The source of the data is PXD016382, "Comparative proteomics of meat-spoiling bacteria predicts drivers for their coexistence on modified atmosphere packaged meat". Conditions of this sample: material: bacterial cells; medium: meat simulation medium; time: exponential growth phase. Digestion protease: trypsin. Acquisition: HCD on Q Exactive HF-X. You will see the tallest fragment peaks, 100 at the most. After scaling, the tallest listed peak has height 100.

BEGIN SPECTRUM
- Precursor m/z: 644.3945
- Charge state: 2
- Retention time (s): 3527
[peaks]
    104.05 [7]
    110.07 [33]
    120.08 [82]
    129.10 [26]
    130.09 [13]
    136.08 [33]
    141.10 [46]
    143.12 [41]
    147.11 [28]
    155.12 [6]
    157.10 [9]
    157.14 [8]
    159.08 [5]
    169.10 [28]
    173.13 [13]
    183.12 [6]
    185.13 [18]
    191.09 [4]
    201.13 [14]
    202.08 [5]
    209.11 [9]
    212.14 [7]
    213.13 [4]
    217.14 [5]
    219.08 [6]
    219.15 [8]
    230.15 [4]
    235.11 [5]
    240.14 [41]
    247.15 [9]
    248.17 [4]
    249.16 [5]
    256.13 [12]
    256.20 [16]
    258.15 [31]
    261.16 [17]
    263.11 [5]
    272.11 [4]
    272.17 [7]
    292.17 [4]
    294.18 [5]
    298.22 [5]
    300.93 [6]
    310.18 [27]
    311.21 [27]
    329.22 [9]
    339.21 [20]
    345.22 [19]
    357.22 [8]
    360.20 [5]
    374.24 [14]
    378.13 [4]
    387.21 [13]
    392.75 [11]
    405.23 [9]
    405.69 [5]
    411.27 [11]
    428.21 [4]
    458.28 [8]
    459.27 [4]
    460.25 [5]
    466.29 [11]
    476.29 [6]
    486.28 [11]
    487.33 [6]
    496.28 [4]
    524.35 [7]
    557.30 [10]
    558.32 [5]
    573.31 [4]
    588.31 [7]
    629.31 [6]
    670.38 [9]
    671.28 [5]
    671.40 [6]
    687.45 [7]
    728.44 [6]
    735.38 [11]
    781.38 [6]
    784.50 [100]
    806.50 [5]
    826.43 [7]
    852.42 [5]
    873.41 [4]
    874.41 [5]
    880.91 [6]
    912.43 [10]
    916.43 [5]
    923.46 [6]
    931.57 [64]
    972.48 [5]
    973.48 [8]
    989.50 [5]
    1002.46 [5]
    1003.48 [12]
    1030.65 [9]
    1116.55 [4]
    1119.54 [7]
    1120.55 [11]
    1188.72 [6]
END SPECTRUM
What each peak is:
784.50  y8
120.08  Imm-F
931.57  y9
240.14  b3-H2O
258.15  b3
147.11  y1
129.10  a2
339.21  b4-H2O
261.16  y3
374.24  y4
201.13  int TV
130.09  y1-NH3
173.13  int TV-CO
392.75  y8²⁺
466.29  y9²⁺
486.28  b5-H2O
411.27  int PSLL
247.15  int VF
157.10  b2
329.22  a4
1030.65  y10
357.22  b4
219.15  int VF-CO
687.45  y7
524.35  int PSLLI
183.12  int TV-H2O
487.33  y5
1188.72  y12
159.08  int GT
230.15  a3
Suggested sequence: VGTVFPSLLIGGK
Chance of being right: 99%
PTMs: none
Calculated mass: 1286.7598 Da
Precursor mass error: +11.3 ppm
Intensity explained: 47%
Bond coverage: 10 of 12
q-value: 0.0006
Species: Carnobacterium maltaromaticum
Specificity: one end was not made by the enzyme
Order taken from the database: S7-L8